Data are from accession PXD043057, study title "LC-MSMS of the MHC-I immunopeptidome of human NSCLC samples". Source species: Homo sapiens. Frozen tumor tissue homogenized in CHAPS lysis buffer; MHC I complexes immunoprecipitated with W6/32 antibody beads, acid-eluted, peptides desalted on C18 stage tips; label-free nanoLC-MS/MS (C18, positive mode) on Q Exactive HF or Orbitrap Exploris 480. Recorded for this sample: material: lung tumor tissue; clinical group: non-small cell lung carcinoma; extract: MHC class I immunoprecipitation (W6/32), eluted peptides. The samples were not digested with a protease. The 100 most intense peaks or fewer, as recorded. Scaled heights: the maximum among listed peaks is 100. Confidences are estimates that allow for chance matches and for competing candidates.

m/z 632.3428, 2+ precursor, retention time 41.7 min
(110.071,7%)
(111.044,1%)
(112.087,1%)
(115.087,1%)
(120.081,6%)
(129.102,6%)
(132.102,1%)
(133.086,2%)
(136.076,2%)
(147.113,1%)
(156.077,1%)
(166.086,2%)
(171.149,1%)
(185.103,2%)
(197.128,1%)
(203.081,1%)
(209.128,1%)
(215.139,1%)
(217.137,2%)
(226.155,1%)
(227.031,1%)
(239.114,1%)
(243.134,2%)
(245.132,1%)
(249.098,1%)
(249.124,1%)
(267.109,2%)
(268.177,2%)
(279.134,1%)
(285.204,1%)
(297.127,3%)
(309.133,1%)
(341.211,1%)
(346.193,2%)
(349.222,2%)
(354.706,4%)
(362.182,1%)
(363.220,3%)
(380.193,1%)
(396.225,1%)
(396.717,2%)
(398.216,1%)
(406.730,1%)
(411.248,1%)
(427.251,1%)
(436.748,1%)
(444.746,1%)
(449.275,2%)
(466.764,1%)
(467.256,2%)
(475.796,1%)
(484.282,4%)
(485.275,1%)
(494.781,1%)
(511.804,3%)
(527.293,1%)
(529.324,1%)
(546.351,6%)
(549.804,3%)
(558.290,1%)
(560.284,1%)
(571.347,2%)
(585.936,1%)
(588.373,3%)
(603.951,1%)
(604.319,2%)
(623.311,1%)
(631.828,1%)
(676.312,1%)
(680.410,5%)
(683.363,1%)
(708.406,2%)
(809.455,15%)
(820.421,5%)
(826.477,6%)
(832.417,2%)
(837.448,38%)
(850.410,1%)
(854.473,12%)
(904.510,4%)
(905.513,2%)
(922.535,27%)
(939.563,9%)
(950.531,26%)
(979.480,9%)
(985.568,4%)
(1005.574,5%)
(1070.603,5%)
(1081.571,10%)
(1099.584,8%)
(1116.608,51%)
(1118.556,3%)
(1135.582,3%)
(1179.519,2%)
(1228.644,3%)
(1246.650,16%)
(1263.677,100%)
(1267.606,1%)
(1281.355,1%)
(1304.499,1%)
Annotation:
- 166.086: y1+ +F
- 297.127: y2+ +M
- 676.312: y5+ +HEL
- 832.417: y6+ +R
- 979.480: y7+ +F
- 1135.582: y8+ +R
- 285.204: b2+ +KR
- 588.373: b4+ +FR
- 363.220: b5++ +H
- 854.473: b6+ +E
- 484.282: b7++ +L
- 549.804: b8++ +M
- 1118.556: y8-NH3+
- 268.177: b2-NH3+
- 571.347: b4-NH3+
- 708.406: b5-NH3+
- 354.706: b5-NH3++
- 837.448: b6-NH3+
- 950.531: b7-NH3+
- 1081.571: b8-NH3+
- 826.477: a6+
- 1263.677: precursor+
- 362.182: int. HEL-H2O
- 380.193: int. HEL
- 110.071: imm(H)
- 112.087: imm(R-NH3)
- 120.081: imm(F)
Call: KRFRHELMF
ID confidence: confident, 99%
Next best: none close
PTMs: none | Formula: C58H90N18O12S | Precursor error: +0.3 ppm | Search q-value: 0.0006 | Organism: Homo sapiens | Measured neutral mass: 1262.671 Da